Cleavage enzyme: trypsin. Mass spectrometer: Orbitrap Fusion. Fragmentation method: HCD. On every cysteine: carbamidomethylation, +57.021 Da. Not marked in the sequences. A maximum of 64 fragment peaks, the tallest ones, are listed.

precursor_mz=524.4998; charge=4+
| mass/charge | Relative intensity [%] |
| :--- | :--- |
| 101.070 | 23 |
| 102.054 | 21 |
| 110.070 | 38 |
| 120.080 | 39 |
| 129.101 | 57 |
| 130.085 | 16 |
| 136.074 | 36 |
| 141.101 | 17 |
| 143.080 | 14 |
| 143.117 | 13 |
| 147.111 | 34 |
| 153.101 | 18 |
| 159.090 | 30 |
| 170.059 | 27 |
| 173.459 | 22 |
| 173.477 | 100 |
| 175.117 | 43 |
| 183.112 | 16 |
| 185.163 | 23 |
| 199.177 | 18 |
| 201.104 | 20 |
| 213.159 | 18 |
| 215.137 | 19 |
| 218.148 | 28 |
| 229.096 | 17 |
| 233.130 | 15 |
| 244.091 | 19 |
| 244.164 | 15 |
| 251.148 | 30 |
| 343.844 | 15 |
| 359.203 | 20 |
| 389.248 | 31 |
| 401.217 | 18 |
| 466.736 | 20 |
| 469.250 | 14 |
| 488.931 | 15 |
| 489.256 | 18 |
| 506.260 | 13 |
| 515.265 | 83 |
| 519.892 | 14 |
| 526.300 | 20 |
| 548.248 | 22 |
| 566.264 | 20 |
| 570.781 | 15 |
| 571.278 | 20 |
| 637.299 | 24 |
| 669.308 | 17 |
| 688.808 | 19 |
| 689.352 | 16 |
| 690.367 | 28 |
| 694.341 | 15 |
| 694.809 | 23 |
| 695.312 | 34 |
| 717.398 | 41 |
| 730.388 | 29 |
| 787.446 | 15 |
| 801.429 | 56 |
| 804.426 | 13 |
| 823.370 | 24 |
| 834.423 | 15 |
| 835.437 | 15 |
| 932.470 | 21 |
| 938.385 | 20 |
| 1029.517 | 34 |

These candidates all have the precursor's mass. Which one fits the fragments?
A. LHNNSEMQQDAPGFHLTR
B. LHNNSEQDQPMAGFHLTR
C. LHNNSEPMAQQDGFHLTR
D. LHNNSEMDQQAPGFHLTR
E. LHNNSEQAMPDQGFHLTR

B (LHNNSEQDQPMAGFHLTR). Counting the matched b and y ions gives 7 for A, 16 for B, 7 for C, 7 for D and 8 for E.

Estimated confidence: 99%
Peaks accounted for: 515.265: y9++, 801.429: y7, 175.117: y1, 120.080: F immonium, 110.070: H immonium, 695.312: b6, 1029.517: y9, 389.248: y3, 251.148: b2, 730.388: y6, 823.370: b7, 101.070: Q immonium, 548.248: b5-H2O, 932.470: y8, 102.054: E immonium, 566.264: b5, 526.300: y4, 571.278: y10-NH3++ isotope, 466.736: y8++, 938.385: b8, 401.217: y7++, 570.781: y10-NH3++, 343.844: y9+++, 506.260: y9-H2O++